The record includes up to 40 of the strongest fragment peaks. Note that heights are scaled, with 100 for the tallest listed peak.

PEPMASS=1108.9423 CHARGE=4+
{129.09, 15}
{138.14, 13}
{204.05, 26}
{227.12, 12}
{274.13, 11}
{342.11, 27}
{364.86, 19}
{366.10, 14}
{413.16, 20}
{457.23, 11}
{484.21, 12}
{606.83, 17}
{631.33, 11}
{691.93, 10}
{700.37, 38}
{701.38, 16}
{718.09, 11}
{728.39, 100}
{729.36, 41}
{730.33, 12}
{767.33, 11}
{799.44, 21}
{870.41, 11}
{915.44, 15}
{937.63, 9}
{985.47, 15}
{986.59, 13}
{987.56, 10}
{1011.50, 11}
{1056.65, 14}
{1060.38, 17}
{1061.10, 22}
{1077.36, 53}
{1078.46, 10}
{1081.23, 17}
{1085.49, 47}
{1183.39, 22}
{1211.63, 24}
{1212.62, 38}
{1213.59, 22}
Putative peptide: not identified
Measured neutral mass: 4431.740 Da

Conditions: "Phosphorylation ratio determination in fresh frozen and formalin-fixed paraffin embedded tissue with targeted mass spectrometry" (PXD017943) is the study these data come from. Origin (species): Homo sapiens. Experimental condition: material: fresh frozen brain tissue; clinical group: normal brain. Instrument for these spectra: Orbitrap Fusion Lumos. Expect fragment mass errors of up to 0.5 m/z.